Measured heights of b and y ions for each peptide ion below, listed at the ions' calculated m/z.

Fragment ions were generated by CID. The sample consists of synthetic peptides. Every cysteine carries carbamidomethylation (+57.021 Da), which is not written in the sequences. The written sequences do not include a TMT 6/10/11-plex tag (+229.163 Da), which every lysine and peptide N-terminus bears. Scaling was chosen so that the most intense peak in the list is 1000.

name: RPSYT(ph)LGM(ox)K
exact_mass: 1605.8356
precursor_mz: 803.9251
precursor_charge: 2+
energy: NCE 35
#Mass  norm. int.  ion
376.276  300  y1
386.271  1000  b1
437.719  20  y5++
457.720  50  b5++
483.324  20  b2
514.262  90  b6++
519.251  20  y6++
523.311  90  y2
542.773  30  b7++
562.767  70  y7++
570.356  60  b3
580.333  430  y3
616.291  210  b8++
693.417  950  y4
733.419  320  b4
874.431  100  y5
914.433  40  b5
1027.517  130  b6
1037.494  30  y6
1084.539  120  b7
1124.526  240  y7
1221.579  920  y8
1231.574  110  b8

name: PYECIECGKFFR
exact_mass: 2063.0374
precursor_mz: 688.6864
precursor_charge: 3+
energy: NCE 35
#Mass  norm. int.  ion
322.187  30  y2
413.760  20  y4++
442.271  90  y5++
469.256  50  y3
490.286  130  b2
522.287  980  y6++
586.808  70  y7++
619.329  360  b3
643.350  150  y8++
723.365  470  y9++
779.360  300  b4
787.886  220  y10++
798.402  350  b9++
826.514  30  y4
869.418  200  y11++
871.936  440  b10++
883.535  50  y5
892.444  170  b5
945.470  1000  b11++
1021.486  360  b6
1043.566  90  y6
1172.608  50  y7
1181.517  10  b7
1238.538  10  b8
1285.693  20  y8
1445.723  20  y9

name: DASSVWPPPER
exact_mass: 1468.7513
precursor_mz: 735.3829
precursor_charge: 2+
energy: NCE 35
#Mass  norm. int.  ion
345.197  220  b1
401.214  50  y3
416.234  80  b2
440.737  10  y7++
498.267  160  y4
503.266  120  b3
563.288  20  y10++
590.298  310  b4
595.320  1000  y5
689.367  710  b5
781.399  340  y6
875.446  970  b6
880.468  120  y7
967.500  130  y8
972.499  100  b7
1054.532  170  y9
1069.552  20  b8
1125.569  280  y10
1295.647  70  b10

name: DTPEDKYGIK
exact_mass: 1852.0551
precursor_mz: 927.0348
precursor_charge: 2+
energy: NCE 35
#Mass  norm. int.  ion
345.197  70  b1
376.276  90  y1
446.245  60  b2
489.360  10  y2
533.855  380  y5++
546.381  70  y3
591.368  60  y6++
654.348  20  b7++
655.890  20  y7++
672.340  60  b4
682.859  40  b8++
704.416  150  y8++
709.445  60  y4
739.401  60  b9++
754.940  1000  y9++
787.367  570  b5
1066.703  610  y5
1144.625  40  b6
1181.729  80  y6
1307.688  40  b7
1310.772  20  y7
1364.710  30  b8
1407.825  100  y8
1477.794  70  b9
1508.872  70  y9

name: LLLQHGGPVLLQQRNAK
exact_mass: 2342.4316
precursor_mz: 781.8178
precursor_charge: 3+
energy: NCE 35
#Mass  norm. int.  ion
343.254  220  b1
359.232  40  y4++
376.276  190  y1
446.284  60  b6++
447.313  70  y2
456.338  250  b2
474.795  50  b7++
487.291  40  y6++
523.321  70  b8++
543.833  70  y7++
561.356  110  y3
569.422  270  b3
572.856  200  b9++
600.375  60  y8++
629.398  140  b10++
649.909  30  y9++
685.940  100  b11++
697.481  370  b4
698.435  220  y10++
717.457  140  y4
726.946  280  y11++
749.969  1000  b12++
755.457  800  y12++
823.986  780  y13++
834.540  180  b5
845.515  60  y5
888.016  210  y14++
891.561  100  b6
944.558  260  y15++
948.583  90  b7
973.574  50  y6
984.589  90  b16++
1001.100  510  y16++
1045.636  20  b8
1086.658  150  y7
1144.704  30  b9
1199.742  50  y8
1257.788  20  b10
1298.811  10  y9
1370.872  20  b11
1395.863  20  y10
1452.885  20  y11
1509.906  40  y12

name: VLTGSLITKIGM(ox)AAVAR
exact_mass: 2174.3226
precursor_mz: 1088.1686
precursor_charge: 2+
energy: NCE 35
#Mass  norm. int.  ion
800.508  500  b6
867.511  500  y15++
913.592  1000  b7
924.053  500  y16++
965.594  500  b15++
1001.113  1000  b16++
1014.640  1000  b8
1161.698  500  y9
1262.745  1000  y10
1371.898  500  b9
1375.829  500  y11
1484.982  1000  b10
1632.967  500  y14